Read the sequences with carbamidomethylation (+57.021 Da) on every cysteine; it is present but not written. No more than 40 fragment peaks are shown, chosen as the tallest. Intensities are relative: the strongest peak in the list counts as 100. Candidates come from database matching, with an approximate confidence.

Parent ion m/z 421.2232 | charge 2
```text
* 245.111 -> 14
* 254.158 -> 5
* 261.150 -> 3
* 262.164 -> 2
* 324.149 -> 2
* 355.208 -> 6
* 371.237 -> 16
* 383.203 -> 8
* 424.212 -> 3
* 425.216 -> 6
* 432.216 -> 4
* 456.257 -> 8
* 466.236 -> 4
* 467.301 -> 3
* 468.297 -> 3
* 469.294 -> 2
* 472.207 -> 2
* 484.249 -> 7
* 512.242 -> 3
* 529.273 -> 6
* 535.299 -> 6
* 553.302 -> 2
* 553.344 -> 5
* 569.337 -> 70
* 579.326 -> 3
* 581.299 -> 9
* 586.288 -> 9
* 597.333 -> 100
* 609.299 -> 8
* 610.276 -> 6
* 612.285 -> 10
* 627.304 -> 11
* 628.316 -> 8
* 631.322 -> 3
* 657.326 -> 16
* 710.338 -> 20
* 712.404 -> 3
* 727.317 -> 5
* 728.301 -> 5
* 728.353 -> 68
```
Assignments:
245.111 y2 +PE
627.304 y5 +RPE
728.353 y6 +T
371.237 b3 +LTR
468.297 b4 +P
597.333 b5 +E
609.299 y5-H2O
610.276 y5-NH3
710.338 y6-H2O
579.326 b5-H2O
569.337 a5
254.158 RP internal
355.208 TRP internal
383.203 RPE internal
484.249 TRPE internal
Match: LTRPEPE
Assignment confidence: 0.98
Modified residues: none
Share of listed intensity explained: 72%
From protein: TonB-dependent receptor (CCNA_00210, A0A0H3C4Q2)
Organism: Caulobacter vibrioides
Observed mass: 840.432 Da
Specificity: one end was not made by the enzyme
Order not shown by the fragments: P6-E7

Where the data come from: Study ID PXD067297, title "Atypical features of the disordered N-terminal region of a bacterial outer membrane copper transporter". In terms of species, the sample is from Caulobacter vibrioides NA1000. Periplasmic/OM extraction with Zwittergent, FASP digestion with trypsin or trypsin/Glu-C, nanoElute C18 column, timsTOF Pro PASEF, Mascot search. Conditions of this sample: strain: NA1000; medium: PYE. Digested with trypsin. Acquired on timsTOF Pro.